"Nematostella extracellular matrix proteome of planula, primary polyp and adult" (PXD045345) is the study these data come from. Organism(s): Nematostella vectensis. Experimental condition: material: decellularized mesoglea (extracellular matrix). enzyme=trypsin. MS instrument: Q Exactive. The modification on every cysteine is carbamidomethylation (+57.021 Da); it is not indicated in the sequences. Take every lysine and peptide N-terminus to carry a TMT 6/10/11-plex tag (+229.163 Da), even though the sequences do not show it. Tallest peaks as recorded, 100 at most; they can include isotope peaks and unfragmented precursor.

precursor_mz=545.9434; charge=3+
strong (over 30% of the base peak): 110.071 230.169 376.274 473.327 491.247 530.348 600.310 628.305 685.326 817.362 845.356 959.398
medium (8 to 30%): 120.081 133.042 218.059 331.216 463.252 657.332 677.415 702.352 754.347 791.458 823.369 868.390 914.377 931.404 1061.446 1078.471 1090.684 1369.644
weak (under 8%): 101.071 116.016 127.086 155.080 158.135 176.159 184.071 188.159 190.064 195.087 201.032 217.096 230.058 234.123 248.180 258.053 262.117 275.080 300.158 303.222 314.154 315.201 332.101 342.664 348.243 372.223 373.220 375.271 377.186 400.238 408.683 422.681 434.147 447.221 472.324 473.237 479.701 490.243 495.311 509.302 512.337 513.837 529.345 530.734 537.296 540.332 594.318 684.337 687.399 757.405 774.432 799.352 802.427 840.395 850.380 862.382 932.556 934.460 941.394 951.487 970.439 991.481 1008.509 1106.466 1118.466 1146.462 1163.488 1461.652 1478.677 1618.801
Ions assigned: 376.274 y1+ +K; 473.327 y2+ +P; 530.348 y3+ +G; 677.415 y4+ +F; 791.458 y5+ +N; 951.487 y6+ +C; 1008.509 y7+ +G; 331.216 b1+ +T; 491.247 b2+ +C; 628.305 b3+ +H; 685.326 b4+ +G; 845.356 b5+ +C; 959.398 b6+ +N; 1106.466 b7+ +F; 1163.488 b8+ +G; 512.337 y3-H2O+; 774.432 y5-NH3+; 934.460 y6-NH3+; 991.481 y7-NH3+; 473.237 b2-H2O+; 941.394 b6-H2O+; 1146.462 b8-NH3+; 303.222 a1+; 463.252 a2+; 600.310 a3+; 657.332 a4+; 817.362 a5+; 931.404 a6+; 1078.471 a7+; 127.086 int GP-CO; 155.080 int GP; 190.064 int GC-CO; 195.087 int HG; 218.059 int GC; 234.123 int NF-CO; 262.117 int NF; 275.080 int CN; 332.101 int GCN; 110.071 imm H; 120.081 imm F; 133.042 imm C(cam); 230.169 intact tag
Possible peptides:
  TCHGCNFGPK, 0.99
Elemental formula: C64[13C]8H112N18[15N]2O19S2; Calculated monoisotopic mass: 1634.8063 Da; Mass error: +1.3 ppm; Observed mass: 1634.808 Da; Order taken from the database: none